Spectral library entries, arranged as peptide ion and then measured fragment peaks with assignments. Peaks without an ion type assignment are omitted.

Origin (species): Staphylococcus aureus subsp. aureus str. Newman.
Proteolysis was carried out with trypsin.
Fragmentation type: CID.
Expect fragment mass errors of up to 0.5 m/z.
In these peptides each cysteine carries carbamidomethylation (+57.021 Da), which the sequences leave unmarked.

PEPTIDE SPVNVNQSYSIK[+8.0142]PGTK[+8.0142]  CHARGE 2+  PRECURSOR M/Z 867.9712
410.28 93 y4
480.27 10 b5-NH3
497.31 17 b5
528.48 13 y5-H2O
546.42 51 y5
594.41 10 b6-NH3
659.61 12 y6
722.37 9 b7-NH3
726.35 66 y13²⁺
739.46 26 b7
746.59 46 y7
859.02 26 precursor-H2O²⁺
909.66 29 y8
972.50 13 b9-NH3
989.54 16 b9
996.61 52 y9
1124.73 33 y10
1171.73 23 b11-H2O
1172.71 19 b11-H2O 13C
1189.71 31 b11
1238.73 100 y11
1239.78 11 y11 13C
1325.87 27 b12
1337.86 19 y12
1451.85 35 y13
1452.88 12 y13 13C
Match probability: 0.99

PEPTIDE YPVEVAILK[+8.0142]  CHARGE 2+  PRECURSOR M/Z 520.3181
233.12 8 a2
261.14 7 b2
268.22 4 y2
360.20 3 b3
438.78 100 y8²⁺
452.44 4 y4
489.36 2 b4
551.50 11 y5
588.33 6 b5
680.56 25 y6
772.56 6 b7
779.65 46 y7
876.57 16 y8
885.65 4 b8
Match probability: 0.99

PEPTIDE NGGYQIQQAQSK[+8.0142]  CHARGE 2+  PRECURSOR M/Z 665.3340
242.25 15 y2
370.24 15 y3
392.11 20 b4
441.29 32 y4
520.31 14 b5
569.35 59 y5
608.37 26 y11²⁺
616.31 33 b6-NH3
633.34 43 b6
634.36 11 b6 13C
656.35 71 precursor-H2O²⁺
680.47 21 y6-NH3
697.53 100 y6
744.52 16 b7-NH3
810.64 76 y7
889.52 18 b8
920.54 24 y8-H2O
938.60 79 y8
960.58 22 b9
1088.60 23 b10
Match probability: 0.99

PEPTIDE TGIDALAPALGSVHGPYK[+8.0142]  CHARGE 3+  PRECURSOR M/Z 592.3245
272.16 3 b3
387.21 4 b4
458.16 4 b5
539.76 10 y16³⁺
553.32 2 b6-H2O
567.31 16 y11²⁺
571.27 3 b6
602.81 10 y12²⁺
659.50 38 y13²⁺
694.86 23 y14²⁺
752.58 100 y15²⁺
809.12 21 y16²⁺
837.62 8 y17²⁺
852.56 4 y8
853.53 1 y8 13C
1133.73 3 y11
1134.85 2 y11 13C
Match probability: 0.99